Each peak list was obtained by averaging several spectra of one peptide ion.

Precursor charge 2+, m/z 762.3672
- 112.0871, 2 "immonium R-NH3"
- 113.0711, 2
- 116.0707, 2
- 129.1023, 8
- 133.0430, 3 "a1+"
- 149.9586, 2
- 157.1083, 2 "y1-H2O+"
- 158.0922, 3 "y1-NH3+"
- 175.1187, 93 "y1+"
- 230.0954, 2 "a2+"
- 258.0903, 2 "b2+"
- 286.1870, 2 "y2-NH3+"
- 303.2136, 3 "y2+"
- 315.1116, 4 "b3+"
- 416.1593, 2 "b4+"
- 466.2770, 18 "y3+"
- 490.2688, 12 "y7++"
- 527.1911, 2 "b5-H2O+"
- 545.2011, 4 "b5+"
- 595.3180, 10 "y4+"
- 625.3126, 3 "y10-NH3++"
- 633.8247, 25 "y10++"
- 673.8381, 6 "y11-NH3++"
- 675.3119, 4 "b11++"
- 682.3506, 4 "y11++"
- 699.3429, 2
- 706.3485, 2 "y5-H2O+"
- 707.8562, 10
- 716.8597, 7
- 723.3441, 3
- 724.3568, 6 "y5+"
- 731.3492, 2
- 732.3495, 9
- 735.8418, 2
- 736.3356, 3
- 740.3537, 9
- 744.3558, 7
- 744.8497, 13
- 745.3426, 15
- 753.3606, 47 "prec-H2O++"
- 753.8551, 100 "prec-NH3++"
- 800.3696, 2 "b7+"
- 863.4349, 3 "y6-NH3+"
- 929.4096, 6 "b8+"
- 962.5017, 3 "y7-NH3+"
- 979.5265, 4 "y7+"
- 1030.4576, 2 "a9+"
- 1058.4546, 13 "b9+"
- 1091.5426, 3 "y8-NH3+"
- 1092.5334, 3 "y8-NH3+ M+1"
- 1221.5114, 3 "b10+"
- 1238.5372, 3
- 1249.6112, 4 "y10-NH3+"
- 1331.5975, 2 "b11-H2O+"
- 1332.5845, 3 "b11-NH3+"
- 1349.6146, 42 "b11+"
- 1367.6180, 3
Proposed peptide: C[Carbamidomethyl]PGTEVREEYKR
Match probability: 99%
Modified residues: carbamidomethylation on C1 | Chemical formula: C63H102N20O22S | Explained intensity: 82% | Bond coverage: 10 of 11 | Protein match: Ketol-acid reductoisomerase (NADP(+)) (ilvC, P05793) | Residues: 156-167

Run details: The sample was obtained from Escherichia coli. The fragmentation method was HCD.